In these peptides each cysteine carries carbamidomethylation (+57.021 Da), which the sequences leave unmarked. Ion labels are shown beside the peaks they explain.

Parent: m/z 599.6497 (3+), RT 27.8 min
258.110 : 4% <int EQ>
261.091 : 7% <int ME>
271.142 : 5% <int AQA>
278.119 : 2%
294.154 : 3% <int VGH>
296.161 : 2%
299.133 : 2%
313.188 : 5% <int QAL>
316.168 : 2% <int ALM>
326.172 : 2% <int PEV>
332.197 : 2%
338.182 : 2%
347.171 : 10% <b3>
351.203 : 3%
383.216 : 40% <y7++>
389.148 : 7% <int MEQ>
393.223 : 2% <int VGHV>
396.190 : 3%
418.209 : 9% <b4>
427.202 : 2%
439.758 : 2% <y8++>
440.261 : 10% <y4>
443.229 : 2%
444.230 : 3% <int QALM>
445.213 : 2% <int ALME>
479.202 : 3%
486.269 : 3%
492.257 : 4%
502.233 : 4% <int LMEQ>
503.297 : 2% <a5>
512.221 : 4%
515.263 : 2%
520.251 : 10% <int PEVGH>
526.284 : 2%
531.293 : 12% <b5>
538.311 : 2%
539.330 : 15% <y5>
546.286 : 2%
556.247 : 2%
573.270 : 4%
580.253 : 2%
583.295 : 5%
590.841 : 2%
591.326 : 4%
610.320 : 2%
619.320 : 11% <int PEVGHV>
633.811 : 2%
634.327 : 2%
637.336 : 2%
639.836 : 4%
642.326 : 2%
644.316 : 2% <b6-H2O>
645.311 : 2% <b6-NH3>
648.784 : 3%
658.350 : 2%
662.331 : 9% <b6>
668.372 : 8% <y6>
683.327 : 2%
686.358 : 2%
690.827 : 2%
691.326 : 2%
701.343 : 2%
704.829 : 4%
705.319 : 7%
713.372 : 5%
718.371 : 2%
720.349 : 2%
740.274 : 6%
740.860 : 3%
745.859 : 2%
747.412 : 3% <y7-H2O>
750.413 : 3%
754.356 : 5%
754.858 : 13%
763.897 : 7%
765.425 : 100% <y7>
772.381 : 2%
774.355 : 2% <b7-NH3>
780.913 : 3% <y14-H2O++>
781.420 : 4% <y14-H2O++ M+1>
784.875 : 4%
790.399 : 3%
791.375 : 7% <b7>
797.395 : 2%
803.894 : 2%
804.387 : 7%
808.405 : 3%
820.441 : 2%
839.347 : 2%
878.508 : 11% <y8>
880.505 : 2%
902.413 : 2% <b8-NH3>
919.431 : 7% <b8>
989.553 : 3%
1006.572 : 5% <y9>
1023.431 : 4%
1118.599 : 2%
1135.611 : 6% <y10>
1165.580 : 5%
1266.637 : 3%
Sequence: FAQALMEQLPEVGHVK
Confidence: 99%
Modified residues: none
Formula: C81H129N21O23S
Mass error: -1.0 ppm
Matched intensity: 64%
From protein: FAD-dependent oxidoreductase (HNV28_32740, A0A7Y4IPQ3)
Residues: 397-412
Species: Myxococcus xanthus
Measured neutral mass: 1795.927 Da

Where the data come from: Sampled organism(s): Myxococcus xanthus. The sample: material: cells; treatment: biotin 100 µM and cephalexin 35 µg/ml; time: 4 h; medium: 1% CTT liquid medium; extract: streptavidin enrichment of biotinylated proteins, on-bead tryptic digest. The peptides come from proteins digested with trypsin. The spectra come from Orbitrap Exploris 480, and fragmentation was by HCD.